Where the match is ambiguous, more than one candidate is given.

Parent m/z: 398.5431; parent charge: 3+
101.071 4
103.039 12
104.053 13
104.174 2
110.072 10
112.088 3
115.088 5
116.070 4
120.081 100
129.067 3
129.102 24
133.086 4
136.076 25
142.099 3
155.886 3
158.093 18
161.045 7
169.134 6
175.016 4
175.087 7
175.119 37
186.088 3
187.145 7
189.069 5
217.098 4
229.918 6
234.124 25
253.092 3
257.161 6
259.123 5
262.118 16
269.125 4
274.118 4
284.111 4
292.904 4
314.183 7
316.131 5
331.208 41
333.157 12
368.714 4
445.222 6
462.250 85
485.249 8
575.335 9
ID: NFAGQTLMGVR, firm
Mods: none
Chemical formula: C51H84N16O15S
Theoretical neutral mass: 1192.6023 Da
Mass error: +4.3 ppm
Explained intensity: 70%
Backbone bonds with an ion: 6 of 10
Protein match: Flagellar filament outer layer protein (HMPREF9195_02104, A0AA87TE87)
Precursor neutral mass: 1192.607 Da
Residues the ladder does not order: N1-F2, G4-T6, G9-V10
Identified fragments: immonium Q (101.07), immonium M (104.05), immonium R-NH3 (112.09), immonium F (120.08), int AG (129.07), y_1-NH3 (158.09), y_1 (175.12), int GQ (186.09), int MG (189.07), a_2 (234.12), y_2-NH3 (257.16), b_2 (262.12), y_3-NH3 (314.18), b_3-NH3 (316.13), y_3 (331.21), b_3 (333.16), y_4-NH3 (445.22), y_4 (462.25), y_5 (575.34)

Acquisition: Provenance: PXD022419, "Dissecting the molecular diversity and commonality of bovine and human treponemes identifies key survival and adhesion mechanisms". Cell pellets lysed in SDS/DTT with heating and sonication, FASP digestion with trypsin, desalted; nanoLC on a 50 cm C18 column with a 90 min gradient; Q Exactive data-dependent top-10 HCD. Sample conditions: material: cell pellet. The protein sample was treated with trypsin for digestion. Instrument for these spectra: Q Exactive.